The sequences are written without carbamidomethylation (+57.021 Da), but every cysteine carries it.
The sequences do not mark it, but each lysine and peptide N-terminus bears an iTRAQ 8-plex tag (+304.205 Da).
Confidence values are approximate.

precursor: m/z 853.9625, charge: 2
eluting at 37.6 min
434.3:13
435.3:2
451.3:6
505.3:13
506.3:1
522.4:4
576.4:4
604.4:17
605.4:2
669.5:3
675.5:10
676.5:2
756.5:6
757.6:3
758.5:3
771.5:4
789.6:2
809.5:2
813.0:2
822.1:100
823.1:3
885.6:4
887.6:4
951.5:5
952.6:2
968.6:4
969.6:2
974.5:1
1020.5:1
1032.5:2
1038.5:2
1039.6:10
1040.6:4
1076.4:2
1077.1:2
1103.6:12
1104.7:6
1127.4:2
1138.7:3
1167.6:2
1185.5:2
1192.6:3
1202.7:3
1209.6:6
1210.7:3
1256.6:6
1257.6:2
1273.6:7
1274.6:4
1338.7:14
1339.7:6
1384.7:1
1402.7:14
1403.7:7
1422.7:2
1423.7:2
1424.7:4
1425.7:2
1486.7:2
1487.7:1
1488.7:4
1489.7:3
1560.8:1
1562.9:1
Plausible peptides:
  EAVAM(+15.99)ESFAK 0.99
Molecular formula: C61[13C]14H123N17[15N]2O23S
Precursor mass error: -3.9 ppm
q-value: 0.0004
Precursor neutral mass: 1705.910 Da
Fragment annotation:
b_1+ 434.3
b_1+ iso1 435.3
y_1+ 451.3
b_2+ 505.3
b_2+ iso1 506.3
y_2+ 522.4
a_3+ 576.4
b_3+ 604.4
b_3+ iso1 605.4
y_3+ 669.5
b_4+ 675.5
b_4+ iso1 676.5
y_4+ 756.5
y_4+ iso1 757.6
y_5+ 885.6
b_6+ 951.5
b_6+ iso1 952.6
b_7-H2O+ 1020.5
y_6+ 1032.5
b_7+ 1038.5
y_7+ 1103.6
y_7+ iso1 1104.7
b_8-H2O+ 1167.6
y_8+ 1202.7
y_9+ 1273.6
y_9+ iso1 1274.6

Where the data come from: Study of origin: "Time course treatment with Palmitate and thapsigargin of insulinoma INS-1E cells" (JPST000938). This sample is of Rattus rattus origin. Experimental condition: material: INS-1E insulinoma cells; strain: INS-1E. Digested with trypsin. Fragment spectra were generated by CID and measured on LTQ Orbitrap Velos. Fragment m/z values are accurate only to about 0.5.